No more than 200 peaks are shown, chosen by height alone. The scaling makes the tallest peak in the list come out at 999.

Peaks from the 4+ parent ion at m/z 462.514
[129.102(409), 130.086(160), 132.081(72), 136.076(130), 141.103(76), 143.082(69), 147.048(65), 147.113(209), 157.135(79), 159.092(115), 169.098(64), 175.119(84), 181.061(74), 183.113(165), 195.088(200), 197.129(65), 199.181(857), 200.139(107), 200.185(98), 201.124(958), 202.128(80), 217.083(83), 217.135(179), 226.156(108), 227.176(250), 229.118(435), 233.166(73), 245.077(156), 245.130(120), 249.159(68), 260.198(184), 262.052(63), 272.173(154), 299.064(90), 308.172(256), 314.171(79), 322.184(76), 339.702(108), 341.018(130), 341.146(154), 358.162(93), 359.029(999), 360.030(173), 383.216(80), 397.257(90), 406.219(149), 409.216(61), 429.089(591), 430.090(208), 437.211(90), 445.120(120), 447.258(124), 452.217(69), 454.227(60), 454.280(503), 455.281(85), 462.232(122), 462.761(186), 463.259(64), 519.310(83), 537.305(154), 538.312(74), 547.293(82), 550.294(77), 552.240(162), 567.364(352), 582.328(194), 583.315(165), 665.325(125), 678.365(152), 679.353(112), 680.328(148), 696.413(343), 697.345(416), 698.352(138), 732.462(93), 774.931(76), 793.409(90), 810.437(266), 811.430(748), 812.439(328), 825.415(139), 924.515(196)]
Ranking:
1) DLKPENILLDEIGHIK [firm, 99%]
Mods: none | Chemical formula: C83H139N21O26 | Explained intensity: 58% | Backbone bonds with an ion: 12 of 15 | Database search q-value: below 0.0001 | Source protein: Ribosomal protein S6 kinase alpha-6 (Rps6ka6, Q7TPS0) | Protein positions: 218-233 | Protein's organism: Mus musculus | Measured neutral mass: 1846.027 Da | Stretches of unproven order: D1-L2, K3-E5
Peaks accounted for:
201.124	a2
199.181	internal IL-CO
811.430	y7
454.280	y4
229.118	b2
697.345	b6
129.102	y1-H2O
567.364	y5
696.413	y6
812.439	y7+i
810.437	b7
308.172	internal IGH
227.176	internal IL
147.113	y1
195.088	internal GH
924.515	y8
260.198	y2
583.315	b5
130.086	y1-NH3
245.077	internal DE
341.146	internal PEN
406.219	y7^2
680.328	b6-NH3
698.352	b6+i
679.353	b6-H2O
339.702	y6-H2O^2
226.156	internal KP
200.185	internal IL-CO+i
358.162	internal LDE
397.257	y3
793.409	b7-NH3
455.281	y4+i
217.083	internal DE-CO
519.310	y9^2
202.128	a2+i

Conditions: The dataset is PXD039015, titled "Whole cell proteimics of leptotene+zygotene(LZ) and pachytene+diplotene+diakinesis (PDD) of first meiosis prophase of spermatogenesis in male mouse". The sample was taken from Mus musculus. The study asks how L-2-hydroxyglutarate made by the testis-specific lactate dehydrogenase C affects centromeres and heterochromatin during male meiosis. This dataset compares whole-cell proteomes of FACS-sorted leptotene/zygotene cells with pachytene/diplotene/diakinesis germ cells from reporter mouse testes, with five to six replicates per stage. The digesting enzyme was trypsin. Instrument: Q Exactive Plus (fragmentation by HCD).